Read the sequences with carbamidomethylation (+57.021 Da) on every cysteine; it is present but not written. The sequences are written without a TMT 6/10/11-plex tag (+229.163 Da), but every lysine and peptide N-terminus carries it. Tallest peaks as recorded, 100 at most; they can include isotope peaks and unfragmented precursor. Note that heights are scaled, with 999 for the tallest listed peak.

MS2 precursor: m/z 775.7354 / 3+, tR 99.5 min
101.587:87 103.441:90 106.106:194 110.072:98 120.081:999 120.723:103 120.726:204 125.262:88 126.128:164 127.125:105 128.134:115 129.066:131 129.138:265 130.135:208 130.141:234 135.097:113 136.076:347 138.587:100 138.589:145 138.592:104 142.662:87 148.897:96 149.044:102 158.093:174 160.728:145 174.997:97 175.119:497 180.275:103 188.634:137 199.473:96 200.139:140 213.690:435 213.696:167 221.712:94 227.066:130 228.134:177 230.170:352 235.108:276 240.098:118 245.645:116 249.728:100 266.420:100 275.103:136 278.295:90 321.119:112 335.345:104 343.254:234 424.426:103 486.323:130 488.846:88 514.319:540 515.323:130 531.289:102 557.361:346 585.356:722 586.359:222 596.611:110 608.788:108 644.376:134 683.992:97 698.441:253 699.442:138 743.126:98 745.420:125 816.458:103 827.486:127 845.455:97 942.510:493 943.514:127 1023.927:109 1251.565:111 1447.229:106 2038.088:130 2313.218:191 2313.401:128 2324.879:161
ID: LGNAIEDFEQYATLNIER 0.99
Modifications: only the fixed ones; Monoisotopic mass: 2324.1851 Da; Matched intensity: 58%; Bonds covered: 11 of 17; Taxon: Drosophila melanogaster; Measured neutral mass: 2324.184 Da; Order taken from the database: G2-N3, F8-Y11, N15-E17
Annotation: 175.119 -> y1 +R, 531.289 -> y4 +NIE, 644.376 -> y5 +L, 745.420 -> y6 +T, 816.458 -> y7 +A, 343.254 -> b1 +L, 514.319 -> b3 +GN, 585.356 -> b4 +A, 698.441 -> b5 +I, 827.486 -> b6 +E, 942.510 -> b7 +D, 158.093 -> y1-NH3, 486.323 -> a3, 557.361 -> a4, 200.139 -> internal LN-CO, 228.134 -> internal LN, 235.108 -> internal YA, 120.081 -> Imm-F, 136.076 -> Imm-Y, 230.170 -> cleaved tag, 126.128 -> tag reporter, 127.125 -> tag reporter, 128.134 -> tag reporter, 129.138 -> tag reporter, 130.135 -> tag reporter, 130.141 -> tag reporter, 515.323 -> b3 M+1, 586.359 -> b4 M+1, 699.442 -> b5 M+1, 943.514 -> b7 M+1

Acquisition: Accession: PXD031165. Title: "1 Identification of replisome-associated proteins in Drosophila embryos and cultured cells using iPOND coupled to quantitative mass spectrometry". The biological source of the sample is Drosophila melanogaster. The sample: material: whole embryos; time: 3-5 h after egg laying (post-MZT); extract: iPOND streptavidin pull-down of EdU-labelled nascent chromatin; multiplexed conditions: EdU pulse and thymidine chase replicates. The protein sample was treated with trypsin for digestion. Ions fragmented via HCD.